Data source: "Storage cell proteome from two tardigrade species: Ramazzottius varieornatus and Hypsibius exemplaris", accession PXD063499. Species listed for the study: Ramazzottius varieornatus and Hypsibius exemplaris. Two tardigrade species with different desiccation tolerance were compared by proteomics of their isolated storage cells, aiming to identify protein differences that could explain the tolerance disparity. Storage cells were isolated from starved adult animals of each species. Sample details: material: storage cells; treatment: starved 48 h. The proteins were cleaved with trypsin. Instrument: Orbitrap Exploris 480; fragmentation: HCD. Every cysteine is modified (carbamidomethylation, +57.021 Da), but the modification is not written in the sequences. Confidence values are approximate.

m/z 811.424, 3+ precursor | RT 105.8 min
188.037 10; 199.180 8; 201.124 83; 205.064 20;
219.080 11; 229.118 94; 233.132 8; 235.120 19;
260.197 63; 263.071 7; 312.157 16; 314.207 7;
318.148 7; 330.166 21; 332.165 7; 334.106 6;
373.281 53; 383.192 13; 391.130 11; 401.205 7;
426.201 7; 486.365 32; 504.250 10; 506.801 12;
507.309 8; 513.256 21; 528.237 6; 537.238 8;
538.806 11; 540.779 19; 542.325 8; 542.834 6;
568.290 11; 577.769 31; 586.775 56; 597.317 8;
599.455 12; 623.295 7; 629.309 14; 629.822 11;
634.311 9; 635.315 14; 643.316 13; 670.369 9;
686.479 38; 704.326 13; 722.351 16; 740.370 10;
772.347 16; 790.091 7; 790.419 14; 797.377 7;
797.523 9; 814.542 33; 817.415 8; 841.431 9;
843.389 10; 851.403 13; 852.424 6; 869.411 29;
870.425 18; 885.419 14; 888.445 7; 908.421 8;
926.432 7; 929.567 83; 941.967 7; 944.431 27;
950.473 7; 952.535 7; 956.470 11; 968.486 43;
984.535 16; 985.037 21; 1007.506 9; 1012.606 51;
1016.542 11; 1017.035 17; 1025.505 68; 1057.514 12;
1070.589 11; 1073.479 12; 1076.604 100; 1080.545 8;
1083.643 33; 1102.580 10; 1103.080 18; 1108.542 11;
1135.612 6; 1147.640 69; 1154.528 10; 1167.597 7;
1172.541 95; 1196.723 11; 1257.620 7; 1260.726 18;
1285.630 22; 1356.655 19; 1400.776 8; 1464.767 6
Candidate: VETAPHSFVGM[Oxidation]LAM[Oxidation]DQSLLLLK
Estimated confidence: firm, 99%
Next best: nothing close
Chemical formula: C108H178N26O33S2 | Calculated monoisotopic mass: 2431.2491 Da
Peak labels: 201.124 = a2, 205.064 = internal GM[Oxidation], 219.080 = internal AM[Oxidation], 229.118 = b2, 235.120 = internal PH, 260.197 = y2, 263.071 = internal M[Oxidation]D, 312.157 = b3-H2O, 314.207 = internal SLL, 318.148 = internal GM[Oxidation]L, 330.166 = b3, 332.165 = internal M[Oxidation]LA, 334.106 = internal AM[Oxidation]D, 373.281 = y3, 383.192 = b4-H2O, 391.130 = internal M[Oxidation]DQ, 401.205 = b4, 426.201 = b8-H2O++, 486.365 = y4, 504.250 = b10-H2O++, 513.256 = b10++, 538.806 = y9++, 568.290 = internal PHSFV, 577.769 = b11-H2O++, 586.775 = b11++, 599.455 = y5, 634.311 = b12-H2O++, 635.315 = b6, 643.316 = b12++, 686.479 = y6, 722.351 = b7, 790.091 = prec-CH4SO+++, 790.419 = prec-CH4SO+++ 13C, 814.542 = y7, 851.403 = b8-H2O, 869.411 = b8, 929.567 = y8, 950.473 = b9-H2O, 968.486 = b9, 984.535 = y18-CH4SO++, 985.037 = y18-CH4SO++ 13C, 1012.606 = y9-CH4SO, 1016.542 = y18++, 1017.035 = y18++ 13C, 1025.505 = b10, 1076.604 = y9, 1083.643 = y10-CH4SO, 1102.580 = y20++, 1103.080 = y20++ 13C, 1108.542 = b11-CH4SO, 1147.640 = y10, 1154.528 = b11-H2O, 1172.541 = b11, 1196.723 = y11-CH4SO, 1260.726 = y11, 1285.630 = b12, 1356.655 = b13, 1400.776 = y13-CH4SO, 1464.767 = y13